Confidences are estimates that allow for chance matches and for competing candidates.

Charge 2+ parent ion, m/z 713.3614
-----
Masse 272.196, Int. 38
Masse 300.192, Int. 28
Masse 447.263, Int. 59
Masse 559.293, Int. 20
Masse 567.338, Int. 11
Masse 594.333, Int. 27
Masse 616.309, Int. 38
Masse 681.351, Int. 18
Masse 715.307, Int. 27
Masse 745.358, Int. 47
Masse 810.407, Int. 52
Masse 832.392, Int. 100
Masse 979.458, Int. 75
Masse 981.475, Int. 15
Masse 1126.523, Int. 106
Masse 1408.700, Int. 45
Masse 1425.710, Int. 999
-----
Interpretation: K(lac)VFFSEGAQANR, 90%
Modified residues: lactylation on K1
Precursor mass error: +2.4 ppm
Intensity explained: 94%
Protein match: Methylcrotonoyl-CoA carboxylase subunit alpha, mitochondrial (Mccc1, Q99MR8)
Neutral mass: 1424.708 Da
Order taken from the database: K1-V2, A8-R12
Peak annotations:
-----
Masse 272.196, Int. 38 a2
Masse 300.192, Int. 28 b2
Masse 447.263, Int. 59 b3
Masse 559.293, Int. 20 y5
Masse 567.338, Int. 11 none
Masse 594.333, Int. 27 b4
Masse 616.309, Int. 38 y6
Masse 681.351, Int. 18 b5
Masse 715.307, Int. 27 none
Masse 745.358, Int. 47 y7
Masse 810.407, Int. 52 b6
Masse 832.392, Int. 100 y8
Masse 979.458, Int. 75 y9
Masse 981.475, Int. 15 none
Masse 1126.523, Int. 106 y10
Masse 1408.700, Int. 45 none
Masse 1425.710, Int. 999 precursor
-----

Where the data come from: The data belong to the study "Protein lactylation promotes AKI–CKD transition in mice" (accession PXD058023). The sample originates from Mus musculus. The sample: material: kidney. Digest: trypsin. The instrument used was timsTOF Pro. Fragments with a clear isotope pattern were recalculated as singly charged ions.